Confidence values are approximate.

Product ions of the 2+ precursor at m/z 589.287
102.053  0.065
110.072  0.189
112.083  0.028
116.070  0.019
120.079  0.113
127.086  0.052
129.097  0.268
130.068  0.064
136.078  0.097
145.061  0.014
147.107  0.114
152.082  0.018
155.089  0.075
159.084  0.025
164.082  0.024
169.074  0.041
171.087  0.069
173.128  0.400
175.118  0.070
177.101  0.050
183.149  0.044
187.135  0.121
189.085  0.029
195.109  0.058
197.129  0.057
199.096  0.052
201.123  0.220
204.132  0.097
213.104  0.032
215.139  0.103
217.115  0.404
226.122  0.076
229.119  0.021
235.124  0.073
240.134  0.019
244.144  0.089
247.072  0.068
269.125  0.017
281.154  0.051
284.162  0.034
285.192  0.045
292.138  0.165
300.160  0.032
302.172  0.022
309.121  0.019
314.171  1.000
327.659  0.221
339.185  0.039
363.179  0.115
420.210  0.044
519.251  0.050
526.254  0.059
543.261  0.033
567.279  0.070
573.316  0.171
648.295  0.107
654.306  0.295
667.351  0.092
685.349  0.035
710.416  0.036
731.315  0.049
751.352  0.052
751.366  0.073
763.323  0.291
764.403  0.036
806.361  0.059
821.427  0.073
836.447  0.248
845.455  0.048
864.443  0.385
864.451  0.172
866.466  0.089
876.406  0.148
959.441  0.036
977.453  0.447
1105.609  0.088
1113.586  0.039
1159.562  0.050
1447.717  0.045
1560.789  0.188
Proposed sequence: TVTLDETNER
Estimated confidence: 0.99
Modifications: none
Elemental formula: C47H80N14O21
Share of listed intensity explained: 21%
Cleavages seen: 6 of 9
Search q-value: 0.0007
Precursor neutral mass: 1176.559 Da
Peptide ends: one end was not made by the enzyme
Peak identities:
mz,ion
175.118,y1
519.251,y4
648.295,y5
763.323,y6
876.406,y7
977.453,y8
201.123,b2
302.172,b3
959.441,y8-H2O
284.162,b3-H2O
173.128,a2

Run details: The proteins were cleaved with trypsin.